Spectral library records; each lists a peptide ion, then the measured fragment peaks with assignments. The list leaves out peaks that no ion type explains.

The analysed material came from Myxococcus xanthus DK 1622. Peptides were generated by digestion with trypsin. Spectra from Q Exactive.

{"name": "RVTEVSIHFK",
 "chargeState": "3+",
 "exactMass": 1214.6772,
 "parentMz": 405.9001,
 "productMz": [84.05, 84.08, 86.10, 102.06, 110.07, 112.09, 120.08, 129.10, 130.09, 147.11, 173.13, 183.11, 201.12, 216.12, 251.15, 256.18, 257.14, 285.13, 294.18, 316.18, 320.17, 338.18, 339.21, 357.22, 431.24, 458.27, 485.25, 486.27, 544.32, 585.33, 631.36, 654.36, 672.37],
 "intensity": [306, 268, 892, 489, 740, 86, 863, 393, 95, 152, 166, 86, 102, 94, 121, 126, 112, 260, 250, 84, 121, 329, 173, 295, 364, 242, 75, 999, 89, 119, 347, 70, 101],
 "ion": ["Imm-E-H2O", "Imm-K-NH3", "Imm-L/I", "Imm-E", "Imm-H", "Imm-R-NH3", "b2-NH3++", "y1-H2O", "y1-NH3", "y1", "internal VT-CO", "internal VT-H2O", "internal VT", "y3++", "internal IH", "b2", "internal HF-CO", "internal HF", "y2", "y5++", "internal SIH-H2O", "internal SIH", "b3-H2O", "b3", "y3", "a4", "internal SIHF", "b4", "y4", "b5", "y5", "b6-H2O", "b6"]}
Match confidence: near certain